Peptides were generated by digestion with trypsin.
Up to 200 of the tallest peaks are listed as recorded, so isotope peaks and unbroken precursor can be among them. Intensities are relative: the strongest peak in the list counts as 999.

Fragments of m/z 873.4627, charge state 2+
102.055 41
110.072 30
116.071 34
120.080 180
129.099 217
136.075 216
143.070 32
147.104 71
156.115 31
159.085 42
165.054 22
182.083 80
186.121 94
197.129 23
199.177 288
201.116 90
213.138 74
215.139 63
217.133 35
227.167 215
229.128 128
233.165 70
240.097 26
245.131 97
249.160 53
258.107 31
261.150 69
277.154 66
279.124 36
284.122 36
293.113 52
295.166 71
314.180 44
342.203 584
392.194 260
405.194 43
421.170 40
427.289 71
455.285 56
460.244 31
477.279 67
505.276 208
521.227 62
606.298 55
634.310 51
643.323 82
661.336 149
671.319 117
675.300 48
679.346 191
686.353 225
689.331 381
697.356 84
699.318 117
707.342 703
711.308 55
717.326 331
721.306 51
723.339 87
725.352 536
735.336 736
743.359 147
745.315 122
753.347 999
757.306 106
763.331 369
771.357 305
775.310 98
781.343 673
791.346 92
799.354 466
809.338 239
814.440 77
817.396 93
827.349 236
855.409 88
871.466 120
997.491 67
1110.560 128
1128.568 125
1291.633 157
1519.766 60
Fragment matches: 102.055 (E immonium), 120.080 (F immonium), 136.075 (Y immonium), 182.083 (y1), 199.177 (a2), 277.154 (y2-H2O), 295.166 (y2), 342.203 (b3), 427.289 (a4), 455.285 (b4), 686.353 (y5), 814.440 (y6), 871.466 (y7), 1110.560 (y9-H2O), 1128.568 (y9), 1291.633 (y10), 1519.766 (y12)
Potential peptides: {"ILDLYEQGKPFFLY": "99%"}
Calculated monoisotopic mass: 1744.9076 Da; Precursor mass error: +1.9 ppm; Explained intensity: 20%; Bonds covered: 9 of 13; Precursor neutral mass: 1744.911 Da; Termini: one end was not made by the enzyme